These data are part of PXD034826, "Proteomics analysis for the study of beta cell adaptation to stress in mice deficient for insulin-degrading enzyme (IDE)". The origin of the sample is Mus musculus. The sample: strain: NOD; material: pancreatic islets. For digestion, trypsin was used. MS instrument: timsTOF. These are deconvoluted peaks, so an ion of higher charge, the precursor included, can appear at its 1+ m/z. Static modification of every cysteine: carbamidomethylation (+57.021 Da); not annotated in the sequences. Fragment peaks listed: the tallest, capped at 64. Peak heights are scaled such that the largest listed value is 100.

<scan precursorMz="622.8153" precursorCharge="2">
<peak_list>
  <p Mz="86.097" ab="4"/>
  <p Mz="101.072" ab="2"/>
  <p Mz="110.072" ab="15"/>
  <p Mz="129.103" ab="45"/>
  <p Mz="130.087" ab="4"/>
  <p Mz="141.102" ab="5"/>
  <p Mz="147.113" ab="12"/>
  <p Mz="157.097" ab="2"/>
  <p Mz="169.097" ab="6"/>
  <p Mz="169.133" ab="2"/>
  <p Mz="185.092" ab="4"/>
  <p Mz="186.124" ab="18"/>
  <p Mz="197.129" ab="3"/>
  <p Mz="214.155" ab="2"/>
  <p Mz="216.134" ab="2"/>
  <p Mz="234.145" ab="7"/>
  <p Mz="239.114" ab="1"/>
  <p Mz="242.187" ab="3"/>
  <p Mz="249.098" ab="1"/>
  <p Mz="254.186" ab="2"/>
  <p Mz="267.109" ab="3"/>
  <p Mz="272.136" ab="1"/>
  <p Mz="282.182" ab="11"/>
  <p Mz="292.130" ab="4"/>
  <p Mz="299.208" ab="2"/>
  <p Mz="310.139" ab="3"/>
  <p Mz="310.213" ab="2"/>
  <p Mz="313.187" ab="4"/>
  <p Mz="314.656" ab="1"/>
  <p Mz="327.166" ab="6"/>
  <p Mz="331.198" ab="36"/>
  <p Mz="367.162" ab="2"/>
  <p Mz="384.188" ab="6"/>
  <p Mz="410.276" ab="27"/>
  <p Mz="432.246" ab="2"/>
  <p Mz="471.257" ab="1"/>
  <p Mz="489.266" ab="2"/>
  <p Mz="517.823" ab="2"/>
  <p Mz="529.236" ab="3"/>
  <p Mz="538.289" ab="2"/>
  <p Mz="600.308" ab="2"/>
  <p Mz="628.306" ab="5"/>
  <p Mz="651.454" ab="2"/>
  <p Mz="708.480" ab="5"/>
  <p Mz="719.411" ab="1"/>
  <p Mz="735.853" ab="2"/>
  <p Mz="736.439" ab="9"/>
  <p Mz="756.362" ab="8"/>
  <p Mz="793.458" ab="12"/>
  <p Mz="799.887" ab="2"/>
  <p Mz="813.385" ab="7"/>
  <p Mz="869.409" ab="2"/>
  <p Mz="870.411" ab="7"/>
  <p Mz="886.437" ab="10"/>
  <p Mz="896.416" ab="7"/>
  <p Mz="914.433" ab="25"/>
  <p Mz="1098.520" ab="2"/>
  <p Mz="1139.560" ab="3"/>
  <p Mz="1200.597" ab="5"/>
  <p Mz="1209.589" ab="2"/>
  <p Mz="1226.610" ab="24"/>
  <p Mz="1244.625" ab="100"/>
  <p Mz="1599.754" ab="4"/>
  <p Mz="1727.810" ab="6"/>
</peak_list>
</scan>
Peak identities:
* 101.07 = Q immonium
* 129.10 = y1-H2O
* 130.09 = y1-NH3
* 147.11 = y1
* 216.13 = y2-H2O
* 234.15 = y2
* 272.14 = b2
* 313.19 = y3-H2O
* 314.66 = b5²⁺
* 331.20 = y3
* 384.19 = internal QGTP
* 432.25 = y4
* 471.26 = y5-H2O
* 489.27 = y5
* 529.24 = b4
* 600.31 = a5
* 628.31 = b5
* 756.36 = b6
* 813.39 = b7
* 886.44 = a8
* 896.42 = b8-H2O
* 914.43 = b8
* 1098.52 = b10
* 1244.63 = prec
Shortlist:
- RDEQVQGTPSK: 0.99
Molecular formula: C50H85N17O20
Calculated monoisotopic mass: 1243.6157 Da
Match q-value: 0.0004
Protein match: Neuroendocrine convertase 1 (Pcsk1, P63239)
Residues: 655-665
Taxon: Mus musculus
Measured neutral mass: 1243.616 Da